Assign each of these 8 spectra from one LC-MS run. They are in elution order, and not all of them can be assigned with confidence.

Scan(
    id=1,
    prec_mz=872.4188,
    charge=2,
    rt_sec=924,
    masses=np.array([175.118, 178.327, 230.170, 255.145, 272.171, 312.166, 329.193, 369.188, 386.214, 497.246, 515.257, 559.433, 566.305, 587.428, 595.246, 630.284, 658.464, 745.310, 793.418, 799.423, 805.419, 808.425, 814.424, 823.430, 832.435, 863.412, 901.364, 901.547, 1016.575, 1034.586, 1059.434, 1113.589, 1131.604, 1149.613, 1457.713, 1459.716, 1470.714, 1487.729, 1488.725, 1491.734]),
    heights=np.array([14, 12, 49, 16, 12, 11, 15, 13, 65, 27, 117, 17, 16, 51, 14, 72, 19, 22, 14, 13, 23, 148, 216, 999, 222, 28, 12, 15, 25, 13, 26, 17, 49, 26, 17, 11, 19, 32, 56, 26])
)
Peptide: [+229.1629]-K[+229.1629]ASS[+79.9663]SDDEGGPR - 0.45; else [+229.1629]-K[+229.1629]ASSS[+79.9663]DDEGGPR - 0.45; else [+229.1629]-K[+229.1629]AS[+79.9663]SSDDEGGPR - 0.10
Source protein: A-kinase anchor protein 12 (Akap12, Q9WTQ5)
Precursor neutral mass: 1742.823 Da
Identified fragments for the leading candidate:
175.118	y1
230.170	intact tag
255.145	y2-NH3
272.171	y2
312.166	y3-NH3
329.193	y3
369.188	y4-NH3
386.214	y4
497.246	y5-H2O
515.257	y5
559.433	a1
566.305	b7-H3PO4²⁺
587.428	b1
630.284	y6
658.464	b2
745.310	y7
823.430	p-H3PO4²⁺
863.412	p-H2O²⁺
901.364	y9-H3PO4
901.547	b5-H3PO4
1016.575	b6-H3PO4
1059.434	y11-H3PO4
1131.604	b7-H3PO4

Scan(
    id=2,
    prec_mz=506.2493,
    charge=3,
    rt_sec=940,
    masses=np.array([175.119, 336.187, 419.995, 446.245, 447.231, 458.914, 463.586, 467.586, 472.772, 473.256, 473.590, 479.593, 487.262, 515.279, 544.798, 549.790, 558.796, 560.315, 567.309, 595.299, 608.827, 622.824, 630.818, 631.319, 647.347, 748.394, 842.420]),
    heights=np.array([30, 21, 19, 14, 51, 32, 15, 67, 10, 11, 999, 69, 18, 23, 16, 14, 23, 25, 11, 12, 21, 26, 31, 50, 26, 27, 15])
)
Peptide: [+229.1629]-SES[+79.9663]RTSLGSQR - 0.98
Mass error: +1.0 ppm
Source protein: Junctophilin-2 (Jph2, Q9ET78)
Precursor neutral mass: 1515.726 Da
Identified fragments:
175.119	y1
336.187	b4-H3PO4²⁺
446.245	b2
447.231	y4
473.590	p-H3PO4³⁺
487.262	y9-H3PO4²⁺
515.279	b8-H3PO4²⁺
558.796	b9-H3PO4²⁺
560.315	y5
622.824	b10-H3PO4²⁺
647.347	y6
748.394	y7

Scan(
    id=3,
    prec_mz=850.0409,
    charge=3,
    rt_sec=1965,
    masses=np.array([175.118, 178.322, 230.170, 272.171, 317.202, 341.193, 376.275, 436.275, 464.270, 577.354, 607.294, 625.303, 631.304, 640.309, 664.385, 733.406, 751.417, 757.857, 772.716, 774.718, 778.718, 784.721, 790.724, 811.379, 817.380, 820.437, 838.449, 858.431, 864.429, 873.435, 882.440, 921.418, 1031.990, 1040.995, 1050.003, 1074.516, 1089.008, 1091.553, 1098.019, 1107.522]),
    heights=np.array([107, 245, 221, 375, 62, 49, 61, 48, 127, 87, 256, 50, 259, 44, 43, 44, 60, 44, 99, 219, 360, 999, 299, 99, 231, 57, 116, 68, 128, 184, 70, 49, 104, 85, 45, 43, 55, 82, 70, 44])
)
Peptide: [+229.1629]-SFISSSPSS[+79.9663]PSRAQDHES[+79.9663]PR - 0.80; else [+229.1629]-SFISSSPS[+79.9663]SPSRAQDHES[+79.9663]PR - 0.15
Precursor neutral mass: 2547.101 Da
Identified fragments for the leading candidate:
175.118	y1
230.170	intact tag
272.171	y2
317.202	b1
341.193	y3-H3PO4
436.275	a2
464.270	b2
577.354	b3
607.294	y5-H3PO4
631.304	y11-H3PO4²⁺
664.385	b4
733.406	b5-H2O
751.417	b5
817.380	p-H3PO4³⁺
820.437	b6-H2O
838.449	b6
873.435	b15-H3PO4²⁺
921.418	y8-H3PO4
1091.553	b9-H3PO4

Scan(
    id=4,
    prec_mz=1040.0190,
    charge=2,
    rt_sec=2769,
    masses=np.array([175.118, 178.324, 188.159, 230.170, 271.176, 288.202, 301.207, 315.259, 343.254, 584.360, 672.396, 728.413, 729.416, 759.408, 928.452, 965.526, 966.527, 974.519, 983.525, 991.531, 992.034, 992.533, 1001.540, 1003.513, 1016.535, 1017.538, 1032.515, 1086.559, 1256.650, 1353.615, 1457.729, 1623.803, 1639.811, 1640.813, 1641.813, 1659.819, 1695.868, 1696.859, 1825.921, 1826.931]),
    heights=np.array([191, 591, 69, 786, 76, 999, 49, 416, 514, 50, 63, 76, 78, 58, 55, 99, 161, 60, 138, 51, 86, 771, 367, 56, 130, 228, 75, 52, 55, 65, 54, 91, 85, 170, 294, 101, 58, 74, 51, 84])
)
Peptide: [+229.1629]-LPSGSGPAS[+79.9663]PTTGSAVDIR - 0.75; else [+229.1629]-LPSGS[+79.9663]GPASPTTGSAVDIR - 0.05; else something unlisted - 0.20
Precursor neutral mass: 2078.023 Da
Identified fragments for the leading candidate:
175.118	y1
230.170	intact tag
271.176	y2-NH3
288.202	y2
315.259	a1
343.254	b1
584.360	b4
728.413	b6
965.526	b9-H3PO4
1016.535	y10

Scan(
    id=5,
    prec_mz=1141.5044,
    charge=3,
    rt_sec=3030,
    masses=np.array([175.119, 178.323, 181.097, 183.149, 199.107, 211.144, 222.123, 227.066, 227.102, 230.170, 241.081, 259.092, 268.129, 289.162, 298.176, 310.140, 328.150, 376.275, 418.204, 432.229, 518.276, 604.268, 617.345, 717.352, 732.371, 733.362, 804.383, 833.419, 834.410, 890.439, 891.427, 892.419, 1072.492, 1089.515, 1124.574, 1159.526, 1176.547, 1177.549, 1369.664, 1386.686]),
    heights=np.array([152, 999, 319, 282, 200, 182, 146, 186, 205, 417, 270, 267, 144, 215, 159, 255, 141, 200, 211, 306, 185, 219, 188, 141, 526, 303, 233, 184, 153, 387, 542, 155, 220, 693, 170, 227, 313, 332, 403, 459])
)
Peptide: [+229.1629]-SNSVDTGPS[+79.9663]SSLST[+79.9663]PTEPLSPTSSLGEERN - 0.15; else [+229.1629]-SNSVDTGPSS[+79.9663]SLST[+79.9663]PTEPLSPTSSLGEERN - 0.10; else [+229.1629]-SNSVDTGPSSS[+79.9663]LST[+79.9663]PTEPLSPTSSLGEERN - 0.10; else [+229.1629]-SNSVDTGPS[+79.9663]S[+79.9663]SLSTPTEPLSPTSSLGEERN - 0.05; else something unlisted - 0.60
Precursor neutral mass: 3421.491 Da
Identified fragments for the leading candidate:
181.097	internal PT-H2O
183.149	internal PL-CO
199.107	internal PT
211.144	internal PL
227.102	internal EP
230.170	intact tag
241.081	internal EE-H2O
259.092	internal EE
289.162	y2
298.176	internal PLS
310.140	internal PTE-H2O
328.150	internal PTE
418.204	y3
518.276	b3
604.268	y5
617.345	b4
717.352	y6
732.371	b5
804.383	y7
833.419	b6
890.439	b7
1072.492	y10-NH3
1089.515	y10
1159.526	y11-NH3
1176.547	y11
1177.549	y11+i
1369.664	y13-NH3
1386.686	y13

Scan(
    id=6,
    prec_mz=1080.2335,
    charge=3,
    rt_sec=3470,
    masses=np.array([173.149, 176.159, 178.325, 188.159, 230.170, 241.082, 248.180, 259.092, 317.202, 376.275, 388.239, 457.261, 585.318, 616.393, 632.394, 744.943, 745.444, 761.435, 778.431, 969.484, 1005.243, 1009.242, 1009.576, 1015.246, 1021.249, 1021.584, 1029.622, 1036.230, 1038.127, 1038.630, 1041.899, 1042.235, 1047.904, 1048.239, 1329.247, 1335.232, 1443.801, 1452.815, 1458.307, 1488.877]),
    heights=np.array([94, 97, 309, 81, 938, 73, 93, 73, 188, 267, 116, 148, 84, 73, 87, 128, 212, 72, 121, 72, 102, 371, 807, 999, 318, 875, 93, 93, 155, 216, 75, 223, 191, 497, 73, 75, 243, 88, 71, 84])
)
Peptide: [+229.1629]-SAS[+79.9663]QS[+79.9663]SLDK[+229.1629]LDQELK[+229.1629]EQQK[+229.1629] - 0.45; else [+229.1629]-SAS[+79.9663]QSS[+79.9663]LDK[+229.1629]LDQELK[+229.1629]EQQK[+229.1629] - 0.40; else something unlisted - 0.15
Source protein: C-Jun-amino-terminal kinase-interacting protein 4 (Spag9, Q58A65)
Precursor neutral mass: 3237.679 Da
Identified fragments for the leading candidate:
230.170	intact tag
317.202	b1
376.275	y1
388.239	b2
457.261	b3-H3PO4
585.318	b4-H3PO4
616.393	y6²⁺
632.394	y3
744.943	y8²⁺
745.444	y8²⁺+i
761.435	y4
1488.877	y8

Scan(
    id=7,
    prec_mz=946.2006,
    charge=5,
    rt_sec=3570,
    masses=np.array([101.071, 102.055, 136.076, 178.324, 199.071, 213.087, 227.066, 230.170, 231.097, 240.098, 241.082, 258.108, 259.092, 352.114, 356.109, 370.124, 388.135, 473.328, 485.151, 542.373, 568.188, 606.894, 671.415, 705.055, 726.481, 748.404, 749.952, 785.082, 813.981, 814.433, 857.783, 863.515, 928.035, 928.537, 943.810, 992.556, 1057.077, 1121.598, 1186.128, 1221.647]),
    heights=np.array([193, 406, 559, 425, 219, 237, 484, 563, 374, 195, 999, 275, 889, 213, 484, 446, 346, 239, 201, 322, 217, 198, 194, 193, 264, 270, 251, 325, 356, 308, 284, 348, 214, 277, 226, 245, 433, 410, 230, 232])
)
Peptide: [+42.0106]-S[+79.9663]DEETEQVEEQY[+79.9663]EEEEEAQEEEEVQEEEK[+229.1629]PRPK[+229.1629] - 0.55; else [+42.0106]-S[+79.9663]DEET[+79.9663]EQVEEQYEEEEEAQEEEEVQEEEK[+229.1629]PRPK[+229.1629] - 0.35
Source protein: Isoform B2e17 of Troponin T, fast skeletal muscle (Tnnt3, Q9QZ47-8)
Precursor neutral mass: 4725.967 Da
Identified fragments for the leading candidate:
101.071	immonium Q
102.055	immonium E
136.076	immonium Y
227.066	b2-H3PO4
230.170	intact tag
356.109	b3-H3PO4
370.124	internal EEE-H2O
388.135	internal EEE
473.328	y2
485.151	b4-H3PO4
542.373	y5²⁺
606.894	y6²⁺
671.415	y7²⁺
726.481	y4

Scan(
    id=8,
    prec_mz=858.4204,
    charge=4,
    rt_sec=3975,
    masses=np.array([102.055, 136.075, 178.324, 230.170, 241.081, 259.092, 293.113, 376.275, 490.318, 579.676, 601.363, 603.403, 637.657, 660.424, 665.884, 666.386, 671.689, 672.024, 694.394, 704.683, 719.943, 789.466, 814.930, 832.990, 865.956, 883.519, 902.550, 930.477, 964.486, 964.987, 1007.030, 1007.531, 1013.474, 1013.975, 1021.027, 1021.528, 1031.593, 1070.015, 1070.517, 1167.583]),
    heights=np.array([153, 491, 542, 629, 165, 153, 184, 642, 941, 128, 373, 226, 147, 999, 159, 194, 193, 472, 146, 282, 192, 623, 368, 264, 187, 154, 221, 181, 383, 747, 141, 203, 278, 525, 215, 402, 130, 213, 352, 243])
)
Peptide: [+229.1629]-EGK[+229.1629]LSLDEGGS[+79.9663]DTES[+79.9663]LYEIEGLNK[+229.1629] - 0.65; else [+229.1629]-EGK[+229.1629]LSLDEGGS[+79.9663]DT[+79.9663]ESLYEIEGLNK[+229.1629] - 0.20
Source protein: Voltage-dependent L-type calcium channel subunit alpha-1S (Cacna1s, Q02789)
Precursor neutral mass: 3429.652 Da
Identified fragments for the leading candidate:
102.055	immonium E
136.075	immonium Y
230.170	intact tag
293.113	internal YE
376.275	y1
490.318	y2
601.363	b7²⁺
603.403	y3
660.424	y4
665.884	b8²⁺
666.386	b8²⁺+i
694.394	b9²⁺
789.466	y5
814.930	b12-H3PO4²⁺
902.550	y6
1013.474	b15-H3PO4²⁺
1013.975	b15-H3PO4²⁺+i
1031.593	y7
1070.015	b16-H3PO4²⁺
1070.517	b16-H3PO4²⁺+i

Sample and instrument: The sample was sourced from Mus musculus. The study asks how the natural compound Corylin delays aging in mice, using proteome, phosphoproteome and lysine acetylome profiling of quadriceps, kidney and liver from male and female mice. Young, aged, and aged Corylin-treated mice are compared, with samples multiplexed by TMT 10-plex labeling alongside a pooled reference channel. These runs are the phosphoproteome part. The sample: strain: C57BL/6J; material: quadriceps muscle; extract: TiO2 phosphopeptide enrichment (acetyl-lysine flow-through); sex: female; mixed groups: young, aged, aged + Corylin, pooled reference. Protein cleavage by trypsin. Acquisition was done on Orbitrap Fusion Lumos.